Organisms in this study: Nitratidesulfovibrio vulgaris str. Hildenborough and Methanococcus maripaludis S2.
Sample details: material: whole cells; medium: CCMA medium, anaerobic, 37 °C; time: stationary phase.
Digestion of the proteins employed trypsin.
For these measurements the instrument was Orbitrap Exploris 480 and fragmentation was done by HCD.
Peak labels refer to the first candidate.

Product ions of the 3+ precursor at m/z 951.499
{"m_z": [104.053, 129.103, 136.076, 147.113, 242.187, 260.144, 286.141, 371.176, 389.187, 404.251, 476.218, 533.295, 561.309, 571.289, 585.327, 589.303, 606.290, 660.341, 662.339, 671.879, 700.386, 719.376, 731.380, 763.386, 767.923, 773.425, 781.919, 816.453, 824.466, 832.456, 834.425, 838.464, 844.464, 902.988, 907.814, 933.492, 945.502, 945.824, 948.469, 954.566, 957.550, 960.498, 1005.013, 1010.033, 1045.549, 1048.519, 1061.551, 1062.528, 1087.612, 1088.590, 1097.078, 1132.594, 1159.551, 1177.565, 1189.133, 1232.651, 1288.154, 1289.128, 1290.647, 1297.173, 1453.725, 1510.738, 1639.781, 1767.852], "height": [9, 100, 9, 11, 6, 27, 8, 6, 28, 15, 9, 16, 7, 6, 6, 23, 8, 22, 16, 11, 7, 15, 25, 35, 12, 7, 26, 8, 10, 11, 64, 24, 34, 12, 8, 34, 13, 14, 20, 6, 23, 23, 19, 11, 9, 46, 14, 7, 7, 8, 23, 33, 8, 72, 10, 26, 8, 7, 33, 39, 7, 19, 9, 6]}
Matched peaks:
  129.103 y1-H2O
  1177.565 y11
  834.425 y8
  1048.519 y10
  1297.173 y24++
  763.386 y7
  933.492 y9
  844.464 b8
  1290.647 y12
  1132.594 y21++
  389.187 b3
  260.144 b2
  781.919 b14++
  1232.651 y23++
  731.380 b7
  838.464 b15++
  957.550 b9
  960.498 b17++
  589.303 b5
  1097.078 y20++
  660.341 b6
  948.469 y17++
  1005.013 y18++
  1510.738 y14
  533.295 y5
  662.339 y6
  404.251 y4
  945.824 parent-NH3+++
  1061.551 y19++
  945.502 parent-H2O+++
  902.988 b16++
  147.113 y1
  1010.033 b18++
  671.879 b12++
  1189.133 y22++
  104.053 Imm-M
  136.076 Imm-Y
  1639.781 y15
  476.218 b4
  1045.549 b19++
  286.141 internal DVA
  1159.551 y11-H2O
  907.814 y25+++
  1453.725 y13
  561.309 a5
  700.386 b13++
  242.187 y2-H2O
  371.176 b3-H2O
  571.289 b5-H2O
  1767.852 y16
Putative peptide: MKESLAAILKQEGYIEDVATEEGSIK
Estimated confidence: almost certain, 99%
Mods: none; Chemical formula: C124H206N30O44S; Explained intensity: 90%; Backbone bonds with an ion: 23 of 25; Source protein: Small ribosomal subunit protein uS8 (rpsH, Q72CG6); Species: Nitratidesulfovibrio vulgaris